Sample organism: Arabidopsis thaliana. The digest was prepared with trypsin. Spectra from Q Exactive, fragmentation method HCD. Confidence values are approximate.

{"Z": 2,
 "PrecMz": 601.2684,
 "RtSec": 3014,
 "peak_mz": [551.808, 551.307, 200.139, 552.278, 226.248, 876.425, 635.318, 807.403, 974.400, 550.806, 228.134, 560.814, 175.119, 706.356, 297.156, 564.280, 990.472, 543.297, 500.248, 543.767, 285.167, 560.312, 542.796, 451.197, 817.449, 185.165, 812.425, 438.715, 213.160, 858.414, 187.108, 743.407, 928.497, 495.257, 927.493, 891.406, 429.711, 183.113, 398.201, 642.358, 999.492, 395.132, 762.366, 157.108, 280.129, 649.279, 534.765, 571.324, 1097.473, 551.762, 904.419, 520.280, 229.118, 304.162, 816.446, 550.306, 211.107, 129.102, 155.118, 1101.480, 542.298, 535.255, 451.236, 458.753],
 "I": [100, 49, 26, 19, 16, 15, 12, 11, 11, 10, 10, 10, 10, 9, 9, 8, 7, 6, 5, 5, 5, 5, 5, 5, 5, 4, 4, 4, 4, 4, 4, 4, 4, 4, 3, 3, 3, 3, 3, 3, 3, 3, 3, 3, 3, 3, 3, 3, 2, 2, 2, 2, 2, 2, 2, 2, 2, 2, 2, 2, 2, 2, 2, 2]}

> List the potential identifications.
NLS(ph)TAALM(ox)ER - very high

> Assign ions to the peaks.
157.108: y1-18
175.119: y1
200.139: a2
211.107: b2-17
228.134: b2
297.156: b3-98
304.162: y2
395.132: b3
398.201: b4-98
438.715: y8-98^2+
451.197: y3
495.257: y9-98^2+
552.278: precursor-98^2+
564.280: y4
635.318: y5
642.358: y6-64
706.356: y6
743.407: y7-64
807.403: y7
876.425: y8-98
974.400: y8

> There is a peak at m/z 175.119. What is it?
Peak at m/z 175.119, assigned y1: the last residue (R), charge 1+.

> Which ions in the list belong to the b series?
b2 and b3.

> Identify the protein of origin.
Protein pleiotropic regulator PRL2 (PRL2, Q39190), residues 137 to 146; number of other genes with the same peptide: 4.

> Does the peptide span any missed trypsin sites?
Zero missed sites.